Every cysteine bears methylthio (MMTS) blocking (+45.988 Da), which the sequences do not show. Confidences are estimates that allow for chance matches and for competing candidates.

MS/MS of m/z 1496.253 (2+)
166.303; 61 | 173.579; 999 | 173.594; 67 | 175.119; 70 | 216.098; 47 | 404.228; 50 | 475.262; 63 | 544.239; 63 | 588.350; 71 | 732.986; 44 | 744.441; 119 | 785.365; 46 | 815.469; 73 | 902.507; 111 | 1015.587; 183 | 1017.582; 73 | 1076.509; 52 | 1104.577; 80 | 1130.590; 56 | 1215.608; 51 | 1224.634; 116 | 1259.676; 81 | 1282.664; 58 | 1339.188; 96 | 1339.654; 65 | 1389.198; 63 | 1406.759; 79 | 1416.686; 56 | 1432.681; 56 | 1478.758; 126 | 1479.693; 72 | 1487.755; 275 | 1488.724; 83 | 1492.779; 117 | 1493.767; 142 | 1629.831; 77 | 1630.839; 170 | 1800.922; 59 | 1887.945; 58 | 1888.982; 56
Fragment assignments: 175.119 y1+, 216.098 b2+, 404.228 y3+, 475.262 y4+, 544.239 b5+, 588.350 y5+, 744.441 y7+, 785.365 b7+, 815.469 y8+, 902.507 y9+, 1015.587 y10+, 1215.608 y23-H2O++, 1224.634 y23++, 1259.676 y12+, 1339.188 y25++, 1487.755 p-NH3++, 1493.767 y14+, 1630.839 y15+, 1800.922 y17+, 1887.945 y18+
Possible peptides: {"SQVNDLQATFSGIHSFQ(deam)DLSAGVLAQTR": 0.85, "anything else": 0.15}
Mods: deamidation on Q17 | Theoretical neutral mass: 2990.4734 Da | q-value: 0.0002 | Source protein: Perilipin-3 (Plin3, Q9DBG5) | Residues: 368-395 | Neutral mass: 2990.491 Da | Order not shown by the fragments: S1-Q2, N4-D5, L6-Q7, A8-F10, G12-I13, S15-F16, Q17-D18, G22-V23, Q26-T27

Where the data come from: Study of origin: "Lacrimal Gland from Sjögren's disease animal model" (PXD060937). The sample is from Mus musculus. Recorded for this sample: material: lacrimal gland; strain: NOR/LtJ (NOD-derived); health: Sjögren's disease model (dry eye); time: 38 weeks of age; extract: urea lysate, S-Trap tryptic digest. The peptides come from proteins digested with trypsin. Instrument: Orbitrap Fusion ETD; fragmentation: HCD.